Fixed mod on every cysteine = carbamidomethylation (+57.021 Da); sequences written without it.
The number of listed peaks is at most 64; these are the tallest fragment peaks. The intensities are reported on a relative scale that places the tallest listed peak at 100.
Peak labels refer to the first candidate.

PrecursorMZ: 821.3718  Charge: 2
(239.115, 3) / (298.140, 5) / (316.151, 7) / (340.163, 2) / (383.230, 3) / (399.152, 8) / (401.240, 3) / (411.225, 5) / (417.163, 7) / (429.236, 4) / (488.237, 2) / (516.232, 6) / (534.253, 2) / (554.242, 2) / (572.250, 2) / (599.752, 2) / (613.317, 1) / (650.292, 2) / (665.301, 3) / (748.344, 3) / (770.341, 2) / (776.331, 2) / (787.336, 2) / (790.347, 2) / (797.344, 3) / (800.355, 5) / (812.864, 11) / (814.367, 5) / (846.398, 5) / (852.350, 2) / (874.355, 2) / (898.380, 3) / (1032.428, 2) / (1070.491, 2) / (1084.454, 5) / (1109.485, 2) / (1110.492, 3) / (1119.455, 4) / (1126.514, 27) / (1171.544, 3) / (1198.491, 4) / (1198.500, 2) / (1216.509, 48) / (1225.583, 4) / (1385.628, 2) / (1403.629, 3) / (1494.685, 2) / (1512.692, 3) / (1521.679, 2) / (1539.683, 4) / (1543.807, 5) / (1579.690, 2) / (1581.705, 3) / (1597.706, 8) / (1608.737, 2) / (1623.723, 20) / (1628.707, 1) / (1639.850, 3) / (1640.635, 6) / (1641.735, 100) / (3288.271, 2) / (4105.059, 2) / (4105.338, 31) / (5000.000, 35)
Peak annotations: [(1070.491, "y9"), (1171.544, "y10 +T"), (1403.629, "y12 +TM"), (239.115, "b2 +TH"), (340.163, "b3 +T"), (572.250, "b5 +MT"), (776.331, "b7 +GF"), (1385.628, "y12-H2O"), (554.242, "b5-H2O"), (748.344, "a7"), (812.864, "parent-NH3++"), (1641.735, "parent")]
Sequences that fit:
1. THTMTGFTESYPNR, probability 90%
PTMs: none; Formula: C70H104N20O24S; Theoretical neutral mass: 1640.7253 Da; Precursor mass error: +2.3 ppm; Explained intensity: 29%; Observed mass: 1640.729 Da

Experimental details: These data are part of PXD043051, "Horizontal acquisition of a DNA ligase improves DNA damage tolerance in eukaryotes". Sampled organism(s): Adineta vaga. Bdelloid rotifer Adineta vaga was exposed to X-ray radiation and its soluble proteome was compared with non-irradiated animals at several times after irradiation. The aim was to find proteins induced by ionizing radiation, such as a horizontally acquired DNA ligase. Conditions of this sample: material: whole animal soluble protein extract. Digestion protease: trypsin. These spectra were measured on timsTOF Pro.